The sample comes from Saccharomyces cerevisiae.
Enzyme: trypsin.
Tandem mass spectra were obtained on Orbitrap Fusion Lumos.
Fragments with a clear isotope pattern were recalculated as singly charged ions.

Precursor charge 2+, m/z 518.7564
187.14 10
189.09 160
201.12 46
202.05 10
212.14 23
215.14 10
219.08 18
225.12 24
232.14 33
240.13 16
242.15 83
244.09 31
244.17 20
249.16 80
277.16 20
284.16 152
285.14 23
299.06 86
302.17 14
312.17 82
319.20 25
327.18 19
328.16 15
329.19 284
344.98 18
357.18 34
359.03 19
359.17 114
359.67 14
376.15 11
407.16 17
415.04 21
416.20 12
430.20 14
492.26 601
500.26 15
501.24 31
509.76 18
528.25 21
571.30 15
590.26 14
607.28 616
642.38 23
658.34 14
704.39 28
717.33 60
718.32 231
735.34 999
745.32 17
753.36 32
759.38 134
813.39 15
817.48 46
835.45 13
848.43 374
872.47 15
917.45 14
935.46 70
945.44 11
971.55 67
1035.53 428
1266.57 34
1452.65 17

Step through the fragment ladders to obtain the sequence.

The precursor appears at m/z 518.7564 with charge 2+; its neutral mass is 1035.498 Da.

In the y series, reading runs from the C-terminus and begins at water plus a proton (19.018):
y2 232.14: +213.12 = a gap (could be G + R, or N + V, in either order)
y3 329.19: +97.05 = P
y4 492.26: +163.07 = Y
y5 607.28: +115.02 = D
y6 735.34: +128.06 = Q
y7 848.43: +113.09 = L/I
y8 935.46: +87.03 = S
MH+ - last y ion: 101.05 = T

b series, reading in from the N-terminus, initial value a proton (1.007):
b2 189.09: +188.08 = a gap (could be S + T, in either order)
b3 302.17: +113.08 = L/I

Partial sequence: TSLQDYP<213.12>. Each L may be isoleucine.

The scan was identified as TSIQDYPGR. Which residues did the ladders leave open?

213.12: GR, 213.123 by calculation
Whole peptide: calculated 1035.499 Da, measured 1035.498.

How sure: high
Fragment assignments: b2 (189.09) | int. SI (201.12) | y2 (232.14) | int. IQ (242.15) | int. QD (244.09) | b3-H2O (284.16) | b3 (302.17) | y3-NH3 (312.17) | y3 (329.19) | int. IQD (357.18) | y6-H2O^2+ (359.17) | int. QDY (407.16) | y7-NH3^2+ (416.20) | y4 (492.26) | y5-NH3 (590.26) | y5 (607.28) | y6-H2O (717.33) | y6-NH3 (718.32) | y6 (735.34) | y7 (848.43) | y8-H2O (917.45) | y8 (935.46)